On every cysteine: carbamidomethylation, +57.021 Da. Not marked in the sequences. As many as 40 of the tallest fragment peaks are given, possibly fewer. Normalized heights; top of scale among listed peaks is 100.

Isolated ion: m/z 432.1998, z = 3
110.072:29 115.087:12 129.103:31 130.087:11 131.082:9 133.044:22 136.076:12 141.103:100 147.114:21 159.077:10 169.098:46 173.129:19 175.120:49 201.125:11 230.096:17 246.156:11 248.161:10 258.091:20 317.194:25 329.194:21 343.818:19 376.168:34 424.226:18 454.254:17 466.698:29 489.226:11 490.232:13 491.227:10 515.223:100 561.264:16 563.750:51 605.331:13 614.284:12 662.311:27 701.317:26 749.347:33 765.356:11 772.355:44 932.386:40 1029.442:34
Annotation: 175.120 y1, 246.156 y2, 317.194 y3, 454.254 y4, 614.284 y5, 701.317 y6, 772.355 y7, 932.386 y8, 466.698 y8²⁺, 1029.442 y9, 515.223 y9²⁺, 343.818 y9³⁺, 563.750 y10²⁺, 376.168 y10³⁺, 169.098 b2, 141.103 a2, 131.082 internal-AS-CO, 159.077 internal-AS, 230.096 internal-PC-CO, 258.091 internal-PC, 110.072 imm(H), 133.044 imm(C(cam))
Top hit: PAPPCASCHAAR, 0.99
Molecular formula: C52H83N19O16S2
Calculated mass: 1293.5707 Da
Mass error: +5.3 ppm
Protein match: Cytoplasmic tRNA 2-thiolation protein 1 (CTU1, Q7Z7A3)
Location: 2-13
Neutral mass: 1293.578 Da

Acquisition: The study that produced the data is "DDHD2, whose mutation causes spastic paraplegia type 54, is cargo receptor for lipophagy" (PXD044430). The sample material stems from Homo sapiens. The study sought to define the protein interaction partners of DDHD2, whose mutation causes spastic paraplegia type 54. FLAG-tagged DDHD2 was transiently expressed in 293T cells treated with oleic acid, immunoprecipitated with anti-FLAG beads, and the co-purified proteins were identified by mass spectrometry. Recorded for this sample: strain: 293T; material: cell lysate; genotype: FLAG-DDHD2 overexpression; treatment: oleic acid; extract: anti-FLAG immunoprecipitation. Digestion protease: trypsin. The mass spectrometer used was Orbitrap Fusion Lumos, with HCD as the fragmentation method.